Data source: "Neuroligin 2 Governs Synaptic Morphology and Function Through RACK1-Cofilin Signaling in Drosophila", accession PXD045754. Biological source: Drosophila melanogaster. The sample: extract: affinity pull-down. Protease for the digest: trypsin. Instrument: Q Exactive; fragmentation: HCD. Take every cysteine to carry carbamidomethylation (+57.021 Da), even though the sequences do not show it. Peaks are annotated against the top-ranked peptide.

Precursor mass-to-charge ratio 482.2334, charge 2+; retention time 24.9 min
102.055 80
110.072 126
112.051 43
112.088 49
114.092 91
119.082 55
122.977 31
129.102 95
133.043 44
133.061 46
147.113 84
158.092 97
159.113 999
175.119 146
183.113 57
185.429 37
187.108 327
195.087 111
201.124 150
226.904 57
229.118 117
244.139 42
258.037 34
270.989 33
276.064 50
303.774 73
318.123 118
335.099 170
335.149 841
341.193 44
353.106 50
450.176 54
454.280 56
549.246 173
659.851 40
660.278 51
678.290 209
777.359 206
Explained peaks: 102.055 [imm E] | 112.088 [imm R-NH3] | 133.043 [imm C(cam)] | 158.092 [y1-NH3+] | 159.113 [a2+] | 175.119 [y1+] | 187.108 [b2+] | 201.124 [internal VE-CO] | 229.118 [internal VE] | 276.064 [internal DC] | 318.123 [y2-NH3+] | 335.149 [y2+] | 450.176 [y3+] | 549.246 [y4+] | 660.278 [y5-H2O+] | 678.290 [y5+] | 777.359 [y6+]
Peptide matches:
- SVVEVDCR | almost certain, 99%
Formula: C38H66N12O15S; Error: +3.2 ppm; Explained intensity: 73%; Backbone bonds with an ion: 6 of 7; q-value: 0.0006; Neutral mass: 962.452 Da; Stretches of unproven order: S1-V2